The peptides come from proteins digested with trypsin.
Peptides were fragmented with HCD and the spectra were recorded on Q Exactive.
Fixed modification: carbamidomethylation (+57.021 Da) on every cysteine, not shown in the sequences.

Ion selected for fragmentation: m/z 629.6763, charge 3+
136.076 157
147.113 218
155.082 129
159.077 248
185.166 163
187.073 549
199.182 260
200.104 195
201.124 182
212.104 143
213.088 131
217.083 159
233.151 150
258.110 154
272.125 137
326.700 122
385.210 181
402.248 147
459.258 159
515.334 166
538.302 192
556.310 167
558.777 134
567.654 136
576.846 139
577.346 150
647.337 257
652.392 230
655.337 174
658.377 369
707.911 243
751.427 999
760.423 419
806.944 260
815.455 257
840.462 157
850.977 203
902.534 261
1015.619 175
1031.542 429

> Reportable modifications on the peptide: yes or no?
None.

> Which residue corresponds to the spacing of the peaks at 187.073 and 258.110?
Measured gap 71.037 versus residue mass 71.037: a match to alanine (A).

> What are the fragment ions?
402.248	y4
515.334	y5 +I
652.392	y6 +H
326.700	y6^2
902.534	y8 +HI
1015.619	y9 +L
576.846	y10^2 +H
658.377	y11^2 +Y
707.911	y12^2 +V
751.427	y13^2 +S
815.455	y14^2 +Q
850.977	y15^2 +A
567.654	y15^3
187.073	b2 +DA
258.110	b3 +A
806.944	y14-17^2
159.077	a2
200.104	int(AQ)
136.076	immonium Y
577.346	y10^2 isotope

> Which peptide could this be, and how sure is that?
DAAQSVYHLHIHILGGR - 99%